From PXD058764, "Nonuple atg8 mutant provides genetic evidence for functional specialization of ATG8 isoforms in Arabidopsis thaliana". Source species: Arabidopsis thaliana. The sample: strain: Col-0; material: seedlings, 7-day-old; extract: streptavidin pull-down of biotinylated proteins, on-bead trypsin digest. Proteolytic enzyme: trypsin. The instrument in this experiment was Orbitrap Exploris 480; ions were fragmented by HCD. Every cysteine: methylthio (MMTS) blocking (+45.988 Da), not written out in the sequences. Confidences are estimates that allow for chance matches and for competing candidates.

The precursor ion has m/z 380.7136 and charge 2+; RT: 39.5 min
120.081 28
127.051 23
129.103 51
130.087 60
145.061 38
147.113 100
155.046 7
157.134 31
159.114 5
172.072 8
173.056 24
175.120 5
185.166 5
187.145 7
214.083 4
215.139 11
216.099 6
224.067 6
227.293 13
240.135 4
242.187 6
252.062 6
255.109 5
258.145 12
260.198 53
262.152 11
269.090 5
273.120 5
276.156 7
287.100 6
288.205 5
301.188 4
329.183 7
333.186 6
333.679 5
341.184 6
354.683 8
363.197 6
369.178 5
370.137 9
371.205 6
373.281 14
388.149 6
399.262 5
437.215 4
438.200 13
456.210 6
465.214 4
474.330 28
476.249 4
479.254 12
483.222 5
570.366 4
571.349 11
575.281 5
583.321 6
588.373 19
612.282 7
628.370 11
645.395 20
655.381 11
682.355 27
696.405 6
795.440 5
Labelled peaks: 147.113 [y1 +K], 260.198 [y2 +L], 373.281 [y3 +L], 474.330 [y4 +T], 588.373 [y5 +N], 645.395 [y6 +G], 173.056 [b2 +DG], 287.100 [b3 +N], 388.149 [b4 +T], 129.103 [y1-H2O], 130.087 [y1-NH3], 242.187 [y2-H2O], 570.366 [y5-H2O], 571.349 [y5-NH3], 628.370 [y6-NH3], 155.046 [b2-H2O], 269.090 [b3-H2O], 370.137 [b4-H2O], 483.222 [b5-H2O], 145.061 [a2], 172.072 [internal GN], 187.145 [internal TL-CO], 215.139 [internal TL], 216.099 [internal NT], 255.109 [internal GNT-H2O], 273.120 [internal GNT], 329.183 [internal NTL]
Match: DGNTLLK
Probability correct: 0.99
Modified residues: none
Error: -0.0 ppm
Bonds covered: 6 of 6
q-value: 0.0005
Precursor neutral mass: 759.413 Da